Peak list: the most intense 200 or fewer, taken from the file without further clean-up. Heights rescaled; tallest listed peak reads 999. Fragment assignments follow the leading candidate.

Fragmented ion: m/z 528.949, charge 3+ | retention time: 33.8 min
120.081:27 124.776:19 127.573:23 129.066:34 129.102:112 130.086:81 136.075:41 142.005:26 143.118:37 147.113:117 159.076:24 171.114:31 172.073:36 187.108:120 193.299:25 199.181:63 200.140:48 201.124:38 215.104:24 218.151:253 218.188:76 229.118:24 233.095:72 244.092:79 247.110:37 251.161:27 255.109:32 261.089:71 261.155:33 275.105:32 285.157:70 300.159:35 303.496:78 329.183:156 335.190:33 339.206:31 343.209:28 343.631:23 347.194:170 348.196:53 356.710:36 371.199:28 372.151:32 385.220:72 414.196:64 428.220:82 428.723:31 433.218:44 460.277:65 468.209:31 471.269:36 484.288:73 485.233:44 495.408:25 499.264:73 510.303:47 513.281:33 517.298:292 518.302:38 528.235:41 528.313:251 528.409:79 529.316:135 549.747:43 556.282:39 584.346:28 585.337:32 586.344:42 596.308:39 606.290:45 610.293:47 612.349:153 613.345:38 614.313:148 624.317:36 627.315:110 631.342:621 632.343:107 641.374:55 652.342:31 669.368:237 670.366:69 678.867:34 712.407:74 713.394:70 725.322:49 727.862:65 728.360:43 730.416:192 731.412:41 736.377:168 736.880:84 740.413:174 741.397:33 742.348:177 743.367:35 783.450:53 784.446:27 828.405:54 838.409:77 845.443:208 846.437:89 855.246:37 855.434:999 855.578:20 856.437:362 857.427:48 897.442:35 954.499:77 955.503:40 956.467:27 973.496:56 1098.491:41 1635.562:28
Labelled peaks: 147.113 y1 | 218.151 y2 | 347.194 y3 | 460.277 y4 | 517.298 y5 | 631.342 y6 | 730.416 y7 | 845.443 y8 | 973.496 y10 | 678.867 y13++ | 736.377 y14++ | 229.118 b2 | 385.220 b3 | 484.288 b4 | 612.349 b5 | 669.368 b6 | 335.190 b6++ | 740.413 b7 | 855.434 b8 | 428.220 b8++ | 954.499 b9 | 129.102 y1-H2O | 130.086 y1-NH3 | 200.140 y2-H2O | 329.183 y3-H2O | 614.313 y6-NH3 | 712.407 y7-H2O | 828.405 y8-NH3 | 956.467 y10-NH3 | 727.862 y14-NH3++ | 652.342 b6-NH3 | 838.409 b8-NH3 | 201.124 a2 | 641.374 a6 | 129.066 internal GA | 143.118 internal GL-CO | 171.114 internal GL | 172.073 internal NG | 187.108 internal DV-CO | 215.104 internal DV | 244.092 internal GAD | 285.157 internal VQG | 300.159 internal GLE | 372.151 internal QGAD | 414.196 internal NGLE | 499.264 internal DRVQ | 348.196 y3 M+1 | 428.723 b8++ M+1 | 518.302 y5 M+1 | 632.343 y6 M+1 | 670.366 b6 M+1 | 728.360 y14-NH3++ M+1 | 736.880 y14++ M+1 | 856.437 b8 M+1 | 955.503 b9 M+1
Call: IDRVQGADVNGLEAK [very high]
Mods: none
Formula: C66H113N21O24
Matched intensity: 69%
Bonds covered: 14 of 14
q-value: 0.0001
Protein's organism: Drosophila melanogaster
Observed mass: 1583.825 Da

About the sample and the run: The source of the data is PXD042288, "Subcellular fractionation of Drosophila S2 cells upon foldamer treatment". The origin of the sample is Drosophila melanogaster. Experimental condition: material: cultured cells; medium: Schneider's Drosophila medium; time: 48 h. Protease for the digest: trypsin. Precursors were fragmented using HCD; instrument: Q Exactive HF.